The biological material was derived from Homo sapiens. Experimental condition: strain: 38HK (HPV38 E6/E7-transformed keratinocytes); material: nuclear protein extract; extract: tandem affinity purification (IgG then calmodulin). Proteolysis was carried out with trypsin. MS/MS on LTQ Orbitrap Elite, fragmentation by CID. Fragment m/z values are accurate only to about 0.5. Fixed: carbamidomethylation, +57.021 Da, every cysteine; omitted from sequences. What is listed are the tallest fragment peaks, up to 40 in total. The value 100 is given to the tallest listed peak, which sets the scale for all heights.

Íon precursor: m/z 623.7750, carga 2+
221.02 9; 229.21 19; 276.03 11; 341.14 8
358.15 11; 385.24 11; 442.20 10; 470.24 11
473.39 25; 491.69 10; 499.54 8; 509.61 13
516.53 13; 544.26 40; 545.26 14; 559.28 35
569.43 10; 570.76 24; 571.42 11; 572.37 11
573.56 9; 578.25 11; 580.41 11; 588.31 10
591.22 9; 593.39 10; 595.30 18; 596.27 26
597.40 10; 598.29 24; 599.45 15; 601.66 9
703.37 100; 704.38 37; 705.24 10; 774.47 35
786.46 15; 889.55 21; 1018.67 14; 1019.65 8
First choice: LDEDASPNEEK
P(correct): 99%
PTMs: none; Elemental formula: C50H79N13O24; Calculated monoisotopic mass: 1245.5361 Da; Precursor mass error: -0.5 ppm; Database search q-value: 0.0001; Protein: Kinesin light chain 2 (KLC2, Q9H0B6); Protein's organism: Homo sapiens; Residues whose order the peaks leave open: L1-D2, S6-E9, E10-K11
Fragment annotation:
b2: 229.21
y2: 276.03
b3: 358.15
b4: 473.39
b5: 544.26
b5 13C: 545.26
y5-H2O: 598.29
y6: 703.37
y6 13C: 704.38
y7: 774.47
y8: 889.55
y9: 1018.67
y9 13C: 1019.65